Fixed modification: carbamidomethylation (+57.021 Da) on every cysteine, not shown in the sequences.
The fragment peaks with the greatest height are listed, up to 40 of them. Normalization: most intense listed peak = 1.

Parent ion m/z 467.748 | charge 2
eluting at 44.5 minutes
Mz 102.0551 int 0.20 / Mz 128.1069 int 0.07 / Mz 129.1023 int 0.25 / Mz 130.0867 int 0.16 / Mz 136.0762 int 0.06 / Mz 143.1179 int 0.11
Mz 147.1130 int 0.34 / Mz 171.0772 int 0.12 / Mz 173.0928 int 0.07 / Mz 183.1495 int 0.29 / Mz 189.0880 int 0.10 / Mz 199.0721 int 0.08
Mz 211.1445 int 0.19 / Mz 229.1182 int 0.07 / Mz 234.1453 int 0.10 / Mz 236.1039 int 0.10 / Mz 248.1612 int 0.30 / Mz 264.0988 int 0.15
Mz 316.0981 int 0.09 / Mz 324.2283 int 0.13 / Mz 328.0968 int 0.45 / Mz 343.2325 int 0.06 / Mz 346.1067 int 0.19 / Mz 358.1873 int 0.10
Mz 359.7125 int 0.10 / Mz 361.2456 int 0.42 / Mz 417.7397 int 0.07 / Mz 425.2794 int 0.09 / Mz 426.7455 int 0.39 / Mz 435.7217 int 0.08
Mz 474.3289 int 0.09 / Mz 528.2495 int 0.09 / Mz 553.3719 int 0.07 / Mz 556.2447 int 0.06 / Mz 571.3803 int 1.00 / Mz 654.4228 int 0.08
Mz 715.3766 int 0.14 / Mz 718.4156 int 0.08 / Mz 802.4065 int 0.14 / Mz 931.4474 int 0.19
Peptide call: ESM(+15.99)PILTK [secure]
Modified residues: oxidation on M3
Chemical formula: C40H71N9O14S
Backbone bonds with an ion: 6 of 7
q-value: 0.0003
From protein: Cytochrome b mRNA maturase bI2 (BI2, P03873)
Residues: 398-405
Matched peaks: {"571.3803": "y5", "361.2456": "y3", "147.1130": "y1", "248.1612": "y2", "183.1495": "internal PI-CO", "129.1023": "y1-H2O", "102.0551": "a1", "346.1067": "b3-H2O", "211.1445": "internal PI", "130.0867": "y1-NH3", "324.2283": "internal PIL", "189.0880": "a2", "359.7125": "y6++", "425.2794": "internal PILT", "474.3289": "y4", "199.0721": "b2-H2O", "654.4228": "y6-CH4SO", "718.4156": "y6", "553.3719": "y5-H2O", "556.2447": "b5-H2O", "343.2325": "y3-H2O"}

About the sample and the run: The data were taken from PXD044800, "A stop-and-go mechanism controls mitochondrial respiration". Sample source (organism): Saccharomyces cerevisiae. Experimental condition: material: mitochondria. For digestion, trypsin was used. MS/MS acquired on Orbitrap Exploris 480.